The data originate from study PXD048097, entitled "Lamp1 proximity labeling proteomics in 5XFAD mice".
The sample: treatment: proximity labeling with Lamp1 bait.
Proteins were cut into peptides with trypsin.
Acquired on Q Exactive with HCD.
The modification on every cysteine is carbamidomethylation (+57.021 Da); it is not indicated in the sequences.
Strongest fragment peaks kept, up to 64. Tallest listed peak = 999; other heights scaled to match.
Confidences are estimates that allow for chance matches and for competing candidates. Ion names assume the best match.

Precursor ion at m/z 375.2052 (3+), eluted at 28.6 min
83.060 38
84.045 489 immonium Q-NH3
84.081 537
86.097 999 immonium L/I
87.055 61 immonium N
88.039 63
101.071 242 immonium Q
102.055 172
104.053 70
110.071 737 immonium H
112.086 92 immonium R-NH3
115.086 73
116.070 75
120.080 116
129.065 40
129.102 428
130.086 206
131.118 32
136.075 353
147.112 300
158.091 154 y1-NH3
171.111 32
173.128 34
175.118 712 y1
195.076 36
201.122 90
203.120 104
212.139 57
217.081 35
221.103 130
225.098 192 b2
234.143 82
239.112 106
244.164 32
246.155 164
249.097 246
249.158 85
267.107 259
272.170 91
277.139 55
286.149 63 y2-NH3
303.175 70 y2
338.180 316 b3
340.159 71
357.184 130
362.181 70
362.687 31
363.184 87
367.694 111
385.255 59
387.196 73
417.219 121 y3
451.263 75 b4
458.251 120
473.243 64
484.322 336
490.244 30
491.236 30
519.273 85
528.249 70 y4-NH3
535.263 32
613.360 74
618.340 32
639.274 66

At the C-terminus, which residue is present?
Arginine, written R.

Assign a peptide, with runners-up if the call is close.
SHLLQQNQR (98%)

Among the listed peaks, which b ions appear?
b2, b3 and b4.

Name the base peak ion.
You are looking at immonium L/I at m/z 86.097, which corresponds to the immonium ion of leucine or isoleucine.

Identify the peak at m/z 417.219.
The peak at m/z 417.219 is the ion y3, which here means the last 3 residues (NQR), charge 1+.